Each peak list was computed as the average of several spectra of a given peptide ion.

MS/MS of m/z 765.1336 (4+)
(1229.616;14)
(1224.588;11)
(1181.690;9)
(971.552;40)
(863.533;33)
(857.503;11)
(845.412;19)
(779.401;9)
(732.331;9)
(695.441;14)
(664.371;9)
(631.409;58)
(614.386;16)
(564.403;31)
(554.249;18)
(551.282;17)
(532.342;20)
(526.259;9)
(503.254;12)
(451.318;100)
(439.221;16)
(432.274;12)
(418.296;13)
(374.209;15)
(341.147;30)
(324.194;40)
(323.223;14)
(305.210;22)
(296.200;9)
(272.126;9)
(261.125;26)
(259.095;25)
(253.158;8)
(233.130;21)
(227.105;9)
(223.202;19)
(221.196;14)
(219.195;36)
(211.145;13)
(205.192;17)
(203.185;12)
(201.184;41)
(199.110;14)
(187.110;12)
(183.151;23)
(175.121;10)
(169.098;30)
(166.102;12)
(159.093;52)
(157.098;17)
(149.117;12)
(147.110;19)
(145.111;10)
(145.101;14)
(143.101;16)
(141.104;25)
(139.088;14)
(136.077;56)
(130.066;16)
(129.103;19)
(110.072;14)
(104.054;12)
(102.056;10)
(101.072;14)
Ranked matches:
1. [iTRAQ8plex]-MN[Deamidated]IDTDTQWATWEGVLNYYK[iTRAQ8plex] (90%)
Share of listed intensity explained: 25% | Taxon: Escherichia coli
Identified fragments:
- immonium Q, 101.07
- immonium E, 102.06
- immonium M, 104.05
- immonium Y, 136.08
- immonium W, 159.09
- whole tag, 305.21
- y1, 451.32
- b2, 551.28
- y2, 614.39
- b3, 664.37
- b4, 779.40
- b8, 1224.59

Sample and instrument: Sample source (organism): Escherichia coli. Note that fragmentation was by HCD.